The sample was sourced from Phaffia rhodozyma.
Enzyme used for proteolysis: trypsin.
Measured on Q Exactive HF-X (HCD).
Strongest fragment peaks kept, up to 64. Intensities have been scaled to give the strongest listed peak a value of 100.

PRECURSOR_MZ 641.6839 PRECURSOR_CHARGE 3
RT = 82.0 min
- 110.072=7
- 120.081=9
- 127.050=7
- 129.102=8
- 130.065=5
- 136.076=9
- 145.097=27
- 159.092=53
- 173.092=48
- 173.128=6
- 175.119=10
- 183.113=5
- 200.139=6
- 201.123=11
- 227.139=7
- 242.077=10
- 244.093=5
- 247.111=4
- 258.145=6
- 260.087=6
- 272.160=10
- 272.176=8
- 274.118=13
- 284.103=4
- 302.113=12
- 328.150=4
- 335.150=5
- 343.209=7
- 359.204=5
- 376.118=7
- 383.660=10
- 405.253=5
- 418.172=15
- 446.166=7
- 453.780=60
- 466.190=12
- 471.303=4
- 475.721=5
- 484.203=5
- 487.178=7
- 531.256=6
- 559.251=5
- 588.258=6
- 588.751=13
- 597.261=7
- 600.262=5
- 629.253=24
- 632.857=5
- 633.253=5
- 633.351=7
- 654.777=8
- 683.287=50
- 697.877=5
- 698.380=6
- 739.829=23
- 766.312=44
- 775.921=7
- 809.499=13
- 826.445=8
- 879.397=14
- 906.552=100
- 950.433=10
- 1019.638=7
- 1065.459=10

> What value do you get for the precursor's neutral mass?
1922.030 Da; that is (m/z − 1.00728) times 3.

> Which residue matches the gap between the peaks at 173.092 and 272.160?
Here the gap is 99.068, a match for valine (V) with its residue mass of 99.068.

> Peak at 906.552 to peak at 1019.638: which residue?
Here the gap is 113.086, a match for leucine or isoleucine (L/I) with its residue mass of 113.084.

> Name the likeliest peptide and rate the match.
TAVTGVEDMLPPLQKPAR
How sure: confident, 99%

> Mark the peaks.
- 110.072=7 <?>
- 120.081=9 <?>
- 127.050=7 <?>
- 129.102=8 <?>
- 130.065=5 <?>
- 136.076=9 <?>
- 145.097=27 <a2>
- 159.092=53 <?>
- 173.092=48 <b2>
- 173.128=6 <?>
- 175.119=10 <y1>
- 183.113=5 <?>
- 200.139=6 <?>
- 201.123=11 <?>
- 227.139=7 <?>
- 242.077=10 <?>
- 244.093=5 <?>
- 247.111=4 <?>
- 258.145=6 <int. VTG>
- 260.087=6 <?>
- 272.160=10 <b3>
- 272.176=8 <?>
- 274.118=13 <?>
- 284.103=4 <?>
- 302.113=12 <?>
- 328.150=4 <?>
- 335.150=5 <?>
- 343.209=7 <y3>
- 359.204=5 <?>
- 376.118=7 <int. EDM>
- 383.660=10 <?>
- 405.253=5 <y7²⁺>
- 418.172=15 <?>
- 446.166=7 <?>
- 453.780=60 <y8²⁺>
- 466.190=12 <?>
- 471.303=4 <y4>
- 475.721=5 <?>
- 484.203=5 <?>
- 487.178=7 <?>
- 531.256=6 <?>
- 559.251=5 <?>
- 588.258=6 <?>
- 588.751=13 <?>
- 597.261=7 <?>
- 600.262=5 <?>
- 629.253=24 <?>
- 632.857=5 <?>
- 633.253=5 <?>
- 633.351=7 <y11²⁺>
- 654.777=8 <?>
- 683.287=50 <?>
- 697.877=5 <y12²⁺>
- 698.380=6 <y12²⁺ iso1>
- 739.829=23 <?>
- 766.312=44 <?>
- 775.921=7 <y14²⁺>
- 809.499=13 <y7>
- 826.445=8 <y15²⁺>
- 879.397=14 <?>
- 906.552=100 <y8>
- 950.433=10 <?>
- 1019.638=7 <y9>
- 1065.459=10 <?>
Probable co-eluting peptide: GSDWLGDQDAIHYMC(+57.02)R [z=3] - 260.087 (b3), 335.150 (y2), 446.166 (b4), 466.190 (y3), 559.251 (b5), 629.253 (y4), 766.312 (y5), 879.397 (y6), 950.433 (y7), 1065.459 (y8)